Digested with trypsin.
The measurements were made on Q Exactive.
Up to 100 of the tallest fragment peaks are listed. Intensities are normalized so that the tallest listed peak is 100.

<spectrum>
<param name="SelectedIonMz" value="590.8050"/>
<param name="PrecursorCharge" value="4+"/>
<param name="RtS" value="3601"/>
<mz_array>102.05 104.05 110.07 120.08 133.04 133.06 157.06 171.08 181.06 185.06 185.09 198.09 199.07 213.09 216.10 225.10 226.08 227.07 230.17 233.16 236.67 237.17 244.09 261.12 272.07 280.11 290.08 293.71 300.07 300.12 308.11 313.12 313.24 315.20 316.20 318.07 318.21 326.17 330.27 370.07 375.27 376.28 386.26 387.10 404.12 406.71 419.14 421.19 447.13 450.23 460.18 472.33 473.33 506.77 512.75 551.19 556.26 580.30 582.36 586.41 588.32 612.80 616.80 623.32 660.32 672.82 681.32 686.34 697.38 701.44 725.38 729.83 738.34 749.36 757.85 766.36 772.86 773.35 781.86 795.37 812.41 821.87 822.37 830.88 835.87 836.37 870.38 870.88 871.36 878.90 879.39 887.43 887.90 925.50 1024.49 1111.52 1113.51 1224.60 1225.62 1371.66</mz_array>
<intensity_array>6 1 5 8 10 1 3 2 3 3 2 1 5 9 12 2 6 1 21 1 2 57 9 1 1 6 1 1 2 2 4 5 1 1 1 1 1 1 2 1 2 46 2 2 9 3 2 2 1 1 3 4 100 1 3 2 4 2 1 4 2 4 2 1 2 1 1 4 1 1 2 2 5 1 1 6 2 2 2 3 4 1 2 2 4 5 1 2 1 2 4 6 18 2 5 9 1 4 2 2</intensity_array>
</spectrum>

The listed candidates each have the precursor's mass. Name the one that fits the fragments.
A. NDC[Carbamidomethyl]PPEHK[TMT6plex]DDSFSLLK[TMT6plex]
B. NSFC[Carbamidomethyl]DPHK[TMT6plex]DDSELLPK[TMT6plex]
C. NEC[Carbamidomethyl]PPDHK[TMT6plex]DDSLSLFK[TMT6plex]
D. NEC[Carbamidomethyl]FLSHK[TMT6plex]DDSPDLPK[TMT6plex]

D, namely NEC[Carbamidomethyl]FLSHK[TMT6plex]DDSPDLPK[TMT6plex]. Matched b and y ions by option: 2 for A, 6 for B, 4 for C and 13 for D.

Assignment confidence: 0.99
Marked peaks: imm(E) (102.05), imm(H) (110.07), imm(F) (120.08), imm(C(cam)) (133.04), internal SP (185.09), internal PD (213.09), a2 (216.10), internal SH (225.10), b2-H2O (226.08), b2-NH3 (227.07), whole tag (230.17), y2^2 (237.17), b2 (244.09), internal EC[Carbamidomethyl]-H2O (272.07), internal C[Carbamidomethyl]F-CO (280.11), internal EC[Carbamidomethyl] (290.08), y3^2 (293.71), internal DSP (300.12), internal C[Carbamidomethyl]F (308.11), internal PDL (326.17), y1 (376.28), b3-NH3 (387.10), b3 (404.12), internal C[Carbamidomethyl]FL (421.19), y2 (473.33), b4 (551.19), internal SHK[TMT6plex] (582.36), y3 (586.41), internal K[TMT6plex]DD (588.32), b8^2 (623.32), internal SHK[TMT6plex]D (697.38), y4 (701.44), internal HK[TMT6plex]DD (725.38), b10-NH3^2 (729.83), b10^2 (738.34), b11^2 (781.86), b12-NH3^2 (821.87), b12-NH3^2 13C (822.37), b13-H2O^2 (878.90), b13-NH3^2 (879.39), b13^2 (887.90)